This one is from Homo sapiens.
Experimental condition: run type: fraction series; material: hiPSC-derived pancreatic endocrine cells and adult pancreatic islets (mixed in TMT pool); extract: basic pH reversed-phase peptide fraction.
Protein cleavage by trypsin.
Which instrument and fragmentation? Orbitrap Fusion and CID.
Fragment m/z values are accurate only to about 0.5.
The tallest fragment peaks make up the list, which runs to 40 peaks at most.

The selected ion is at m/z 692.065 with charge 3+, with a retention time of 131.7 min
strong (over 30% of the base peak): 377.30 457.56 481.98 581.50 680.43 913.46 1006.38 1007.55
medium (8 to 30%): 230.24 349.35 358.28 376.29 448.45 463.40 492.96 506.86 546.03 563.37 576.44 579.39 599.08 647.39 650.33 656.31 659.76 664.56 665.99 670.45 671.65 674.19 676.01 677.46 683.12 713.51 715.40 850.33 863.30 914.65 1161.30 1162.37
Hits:
1. (+229.16)-EEVYIVQAPTPEIK(+229.16): 90%
Monoisotopic mass: 2073.1764 Da; Intensity explained: 44%; Bonds covered: 6 of 13; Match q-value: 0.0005; Species: Homo sapiens
Marked peaks: 376.29 [y1]; 715.40 [y4]; 913.46 [y6]; 457.56 [y6^2]; 492.96 [y7^2]; 863.30 [b5]; 481.98 [b6^2]; 546.03 [b7^2]; 581.50 [b8^2]; 680.43 [b10^2]; 358.28 [y4^2 or y1-18]; 914.65 [y6+i]